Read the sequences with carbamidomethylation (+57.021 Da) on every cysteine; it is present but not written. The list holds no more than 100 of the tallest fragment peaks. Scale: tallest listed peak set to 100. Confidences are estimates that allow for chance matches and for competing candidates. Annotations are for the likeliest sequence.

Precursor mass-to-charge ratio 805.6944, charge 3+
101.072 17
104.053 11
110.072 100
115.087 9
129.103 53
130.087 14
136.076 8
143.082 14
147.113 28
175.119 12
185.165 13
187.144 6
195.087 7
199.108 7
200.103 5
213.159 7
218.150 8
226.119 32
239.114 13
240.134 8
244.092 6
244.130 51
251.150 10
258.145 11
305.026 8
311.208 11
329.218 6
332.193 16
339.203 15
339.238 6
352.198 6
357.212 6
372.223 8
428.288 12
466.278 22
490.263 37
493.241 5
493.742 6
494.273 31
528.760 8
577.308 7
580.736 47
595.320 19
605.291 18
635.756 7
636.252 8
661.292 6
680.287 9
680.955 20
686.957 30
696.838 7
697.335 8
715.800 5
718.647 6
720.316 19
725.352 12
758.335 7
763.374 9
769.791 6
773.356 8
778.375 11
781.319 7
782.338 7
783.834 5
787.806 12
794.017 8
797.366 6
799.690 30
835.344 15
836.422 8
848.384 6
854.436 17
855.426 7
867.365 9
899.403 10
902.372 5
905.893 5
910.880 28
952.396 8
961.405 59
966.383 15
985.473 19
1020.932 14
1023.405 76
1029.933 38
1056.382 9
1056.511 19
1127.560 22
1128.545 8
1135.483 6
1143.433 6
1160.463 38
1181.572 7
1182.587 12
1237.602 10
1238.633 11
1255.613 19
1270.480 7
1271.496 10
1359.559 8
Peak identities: 147.113 -> y1, 332.193 -> y3, 490.263 -> y5, 605.291 -> y6, 720.316 -> y7, 835.344 -> y8, 966.383 -> y9, 1023.405 -> y10, 1160.463 -> y11, 580.736 -> y11^2, 1359.559 -> y13, 680.287 -> y13^2, 715.800 -> y14^2, 781.319 -> y15^2, 867.365 -> y17^2, 910.880 -> y18^2, 961.405 -> y19^2, 1029.933 -> y20^2, 758.335 -> y22^3, 143.082 -> b2, 244.130 -> b3, 357.212 -> b4, 494.273 -> b5, 595.320 -> b6, 854.436 -> b9, 985.473 -> b10, 493.241 -> b10^2, 1056.511 -> b11, 528.760 -> b11^2, 1127.560 -> b12, 1255.613 -> b13, 696.838 -> b14^2, 725.352 -> b15^2, 848.384 -> b17^2, 905.893 -> b18^2, 129.103 -> y1-H2O, 130.087 -> y1-NH3, 258.145 -> y2-NH3, 1143.433 -> y11-NH3, 1271.496 -> y12-NH3, 635.756 -> y12-H2O^2, 636.252 -> y12-NH3^2, 902.372 -> y18-NH3^2, 952.396 -> y19-H2O^2, 1020.932 -> y20-H2O^2, 226.119 -> b3-H2O, 339.203 -> b4-H2O, 577.308 -> b6-H2O, 836.422 -> b9-H2O, 1237.602 -> b13-H2O, 115.087 -> a2, 329.218 -> a4, 466.278 -> a5, 799.690 -> precursor-H2O^3, 195.087 -> internal HG, 200.103 -> internal AQ, 239.114 -> internal HT, 251.150 -> internal LH, 352.198 -> internal TLH, 101.072 -> imm. Q, 104.053 -> imm. M, 110.072 -> imm. H, 493.742 -> b10^2 iso1, 697.335 -> b14^2 iso1
Candidate sequences:
  AATLHTSTAMAAQHGMDDDGTGQK: high
Chemical formula: C96H155N31O38S2 | Calculated monoisotopic mass: 2414.0591 Da | Error: +1.0 ppm | Protein: Gelsolin (GSN, P06396) | Neutral mass: 2414.061 Da | Order not shown by the fragments: T8-A9, G20-T21, G22-Q23

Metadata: The sample comes from Homo sapiens. Recorded for this sample: material: kidney tissue; method: LC-MS/MS, Q Exactive HF. Precursors were fragmented using HCD.